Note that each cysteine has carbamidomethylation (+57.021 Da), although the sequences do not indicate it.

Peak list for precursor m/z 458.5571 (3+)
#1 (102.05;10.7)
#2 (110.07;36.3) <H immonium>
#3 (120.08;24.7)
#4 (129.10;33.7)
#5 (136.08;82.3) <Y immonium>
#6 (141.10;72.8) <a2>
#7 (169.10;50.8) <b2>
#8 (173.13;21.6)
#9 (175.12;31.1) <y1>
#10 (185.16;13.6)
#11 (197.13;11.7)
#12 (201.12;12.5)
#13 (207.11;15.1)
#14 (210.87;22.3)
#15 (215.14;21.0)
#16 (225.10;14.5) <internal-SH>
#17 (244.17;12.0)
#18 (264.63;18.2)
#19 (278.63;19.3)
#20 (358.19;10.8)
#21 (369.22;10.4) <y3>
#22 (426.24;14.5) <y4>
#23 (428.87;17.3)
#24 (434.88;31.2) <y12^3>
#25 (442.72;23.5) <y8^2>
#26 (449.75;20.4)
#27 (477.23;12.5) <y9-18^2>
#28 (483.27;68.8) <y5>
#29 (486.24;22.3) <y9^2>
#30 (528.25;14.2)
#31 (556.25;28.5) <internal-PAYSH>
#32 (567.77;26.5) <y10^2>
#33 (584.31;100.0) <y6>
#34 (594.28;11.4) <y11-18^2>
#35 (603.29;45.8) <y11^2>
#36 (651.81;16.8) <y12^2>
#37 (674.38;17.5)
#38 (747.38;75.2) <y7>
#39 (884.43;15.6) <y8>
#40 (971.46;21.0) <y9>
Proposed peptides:
  APAYSHYTGGPPR (almost certain)
Chemical formula: C62H88N18O18
Mass error: -2.1 ppm
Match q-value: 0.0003
Termini: one end was not made by the enzyme

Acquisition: Sample source (organism): Actinia fragacea. The sample: extract: SDT buffer protein extract, trypsin digest. Protein digestion was performed with trypsin. Fragment spectra were generated by HCD and measured on Q Exactive HF.